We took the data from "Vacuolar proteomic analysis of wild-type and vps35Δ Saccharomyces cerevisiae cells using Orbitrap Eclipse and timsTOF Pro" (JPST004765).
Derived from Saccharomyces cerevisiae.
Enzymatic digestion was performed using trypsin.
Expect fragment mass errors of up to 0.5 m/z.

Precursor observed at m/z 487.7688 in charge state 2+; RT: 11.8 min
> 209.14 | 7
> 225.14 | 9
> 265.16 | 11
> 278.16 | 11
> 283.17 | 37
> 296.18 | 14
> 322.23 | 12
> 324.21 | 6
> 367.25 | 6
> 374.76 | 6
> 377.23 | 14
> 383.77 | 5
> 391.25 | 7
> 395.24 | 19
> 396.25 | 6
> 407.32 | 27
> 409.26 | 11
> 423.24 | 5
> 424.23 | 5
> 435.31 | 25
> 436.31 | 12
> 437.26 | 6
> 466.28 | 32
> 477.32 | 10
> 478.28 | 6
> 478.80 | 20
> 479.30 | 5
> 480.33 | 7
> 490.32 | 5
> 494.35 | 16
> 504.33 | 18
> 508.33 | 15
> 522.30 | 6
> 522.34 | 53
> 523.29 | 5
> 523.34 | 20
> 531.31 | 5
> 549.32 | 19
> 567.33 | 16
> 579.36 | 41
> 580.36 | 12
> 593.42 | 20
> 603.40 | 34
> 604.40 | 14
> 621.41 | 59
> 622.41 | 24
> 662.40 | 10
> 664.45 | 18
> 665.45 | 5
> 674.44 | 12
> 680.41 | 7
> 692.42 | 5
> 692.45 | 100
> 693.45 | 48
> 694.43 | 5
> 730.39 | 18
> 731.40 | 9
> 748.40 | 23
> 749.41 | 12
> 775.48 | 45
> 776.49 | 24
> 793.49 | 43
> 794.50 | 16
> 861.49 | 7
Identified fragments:
y2 +TY: 283.17
y7: 748.40
y7++: 374.76
y8 +I: 861.49
b4: 435.31
b5 +S: 522.34
b6 +V: 621.41
b7 +A: 692.45
b8 +T: 793.49
y2-H2O: 265.16
y7-H2O: 730.39
b2-H2O: 209.14
b5-H2O: 504.33
b6-H2O: 603.40
b7-H2O: 674.44
b8-H2O: 775.48
a4: 407.32
a5: 494.35
a6: 593.42
a7: 664.45
precursor-H2O++: 478.80
b5 iso1: 523.29
b6-H2O iso1: 604.40
b6 iso1: 622.41
b7 iso1: 693.45
y7-H2O iso1: 731.40
y7 iso1: 749.41
b8-H2O iso1: 776.49
b8 iso1: 794.50
Interpretation: LIAHSVATY [almost certain, 99%]
PTMs: none
Calculated mass: 973.5233 Da
Intensity explained: 67%
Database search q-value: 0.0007
Neutral mass: 973.523 Da
Termini: one end was not made by the enzyme
Residues whose order the peaks leave open: A3-H4